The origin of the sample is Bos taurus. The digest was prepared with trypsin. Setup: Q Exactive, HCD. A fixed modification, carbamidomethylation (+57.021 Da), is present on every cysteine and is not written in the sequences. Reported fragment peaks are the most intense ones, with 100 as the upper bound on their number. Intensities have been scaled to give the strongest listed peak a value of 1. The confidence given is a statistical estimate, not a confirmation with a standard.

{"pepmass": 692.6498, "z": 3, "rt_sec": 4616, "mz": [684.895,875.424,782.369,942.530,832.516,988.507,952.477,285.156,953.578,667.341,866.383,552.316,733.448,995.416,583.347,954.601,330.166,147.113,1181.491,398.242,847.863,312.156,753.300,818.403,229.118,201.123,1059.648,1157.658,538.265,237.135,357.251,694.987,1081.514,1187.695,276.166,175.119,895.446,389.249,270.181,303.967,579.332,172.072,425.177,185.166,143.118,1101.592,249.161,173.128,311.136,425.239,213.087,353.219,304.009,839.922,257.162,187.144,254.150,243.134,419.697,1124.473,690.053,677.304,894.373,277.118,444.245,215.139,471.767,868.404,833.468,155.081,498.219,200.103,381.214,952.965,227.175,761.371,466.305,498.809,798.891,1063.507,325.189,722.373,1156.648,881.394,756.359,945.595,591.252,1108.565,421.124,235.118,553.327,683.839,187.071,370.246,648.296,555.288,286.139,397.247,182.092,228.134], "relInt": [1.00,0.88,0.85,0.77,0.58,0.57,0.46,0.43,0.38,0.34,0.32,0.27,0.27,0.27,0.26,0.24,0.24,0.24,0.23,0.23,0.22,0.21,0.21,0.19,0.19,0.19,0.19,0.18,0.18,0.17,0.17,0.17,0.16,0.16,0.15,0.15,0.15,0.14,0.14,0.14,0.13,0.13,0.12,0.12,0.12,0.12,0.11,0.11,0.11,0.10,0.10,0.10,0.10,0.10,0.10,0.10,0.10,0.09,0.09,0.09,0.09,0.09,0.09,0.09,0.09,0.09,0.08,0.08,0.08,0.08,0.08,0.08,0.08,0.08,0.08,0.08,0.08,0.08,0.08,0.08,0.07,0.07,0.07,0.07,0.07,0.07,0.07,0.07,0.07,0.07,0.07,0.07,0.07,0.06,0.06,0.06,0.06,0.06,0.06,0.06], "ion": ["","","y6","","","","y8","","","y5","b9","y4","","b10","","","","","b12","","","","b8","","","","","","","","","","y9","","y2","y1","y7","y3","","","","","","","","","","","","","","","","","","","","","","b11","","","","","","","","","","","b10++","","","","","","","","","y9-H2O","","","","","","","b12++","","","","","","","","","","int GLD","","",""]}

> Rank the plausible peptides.
MDGPHGSALEEGLDDYLTR 99%

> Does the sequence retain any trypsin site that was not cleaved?
There are none.

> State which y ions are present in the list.
y1, y2, y3, y4, y5, y6, y7, y8 and y9.

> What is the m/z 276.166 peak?
The ion observed at m/z 276.166 is y2. It represents the last 2 residues (TR), charge 1+.